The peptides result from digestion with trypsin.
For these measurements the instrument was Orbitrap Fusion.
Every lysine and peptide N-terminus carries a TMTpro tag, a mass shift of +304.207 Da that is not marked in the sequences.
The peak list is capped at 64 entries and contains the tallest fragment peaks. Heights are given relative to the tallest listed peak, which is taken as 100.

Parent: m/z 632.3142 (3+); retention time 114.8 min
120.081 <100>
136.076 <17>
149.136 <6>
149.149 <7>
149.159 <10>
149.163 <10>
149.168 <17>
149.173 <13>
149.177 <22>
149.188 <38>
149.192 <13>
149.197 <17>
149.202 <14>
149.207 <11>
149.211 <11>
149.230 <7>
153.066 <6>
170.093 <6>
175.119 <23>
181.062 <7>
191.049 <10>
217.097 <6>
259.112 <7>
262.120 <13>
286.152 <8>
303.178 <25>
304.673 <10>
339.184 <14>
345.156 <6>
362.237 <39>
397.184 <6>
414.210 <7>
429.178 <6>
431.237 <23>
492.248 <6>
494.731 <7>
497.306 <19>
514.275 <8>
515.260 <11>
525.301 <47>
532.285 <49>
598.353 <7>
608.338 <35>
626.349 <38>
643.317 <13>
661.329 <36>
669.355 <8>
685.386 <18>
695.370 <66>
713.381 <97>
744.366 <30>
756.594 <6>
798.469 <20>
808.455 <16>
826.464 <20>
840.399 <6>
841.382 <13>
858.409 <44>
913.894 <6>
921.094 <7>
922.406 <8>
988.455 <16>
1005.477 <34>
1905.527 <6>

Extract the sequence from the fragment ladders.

Taking the precursor at m/z 632.3142 with its charge of 3+, we get a neutral mass of 1893.921 Da.

y ladder, read from the C-terminal end, beginning with water plus a proton (19.018):
y1 175.119: +156.101 = R
y2 303.178: +128.059 = Q
y3 431.237: +128.059 = Q
y4 532.285: +101.048 = T
y5 661.329: +129.044 = E
y7 922.406: +261.077 = a gap that fits M(+15.99) + N (order open)
From the final y ion to the whole peptide (MH+): 972.52 = a gap that this step does not resolve

b-ion ladder, read starting at the N-terminus, from a single proton (1.007):
b1 362.237: +361.230 = G with the terminal +304.21
b2 525.301: +163.064 = Y
b3 626.349: +101.048 = T
b4 713.381: +87.032 = S
b5 826.464: +113.083 = L/I

Across the two ladders, b 826.464 to the complement of y 922.406: 147.07 = F

What the steps support is GYTSLF<261.077>ETQQR; they leave the rest open. Leu and Ile weigh the same, so both are written L.

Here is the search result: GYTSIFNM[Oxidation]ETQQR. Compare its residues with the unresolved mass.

261.077 Da is NM[Oxidation], whose residues add up to 261.078.
Total: 1893.922 Da calculated, 1893.921 Da from the precursor.

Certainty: 99%
Peak labels: imm. F = 120.081, imm. Y = 136.076, y1 = 175.119, internal-FN = 262.120, y2-NH3 = 286.152, y2 = 303.178, b1 = 362.237, y3-NH3 = 414.210, y3 = 431.237, a2 = 497.306, y4-H2O = 514.275, y4-NH3 = 515.260, b2 = 525.301, y4 = 532.285, a3 = 598.353, b3-H2O = 608.338, b3 = 626.349, y5-H2O = 643.317, y5 = 661.329, a4 = 685.386, b4-H2O = 695.370, b4 = 713.381, y6-CH4SO = 744.366, a5 = 798.469, b5-H2O = 808.455, b5 = 826.464, y7-CH4SO = 858.409, y7 = 922.406, y8-CH4SO = 1005.477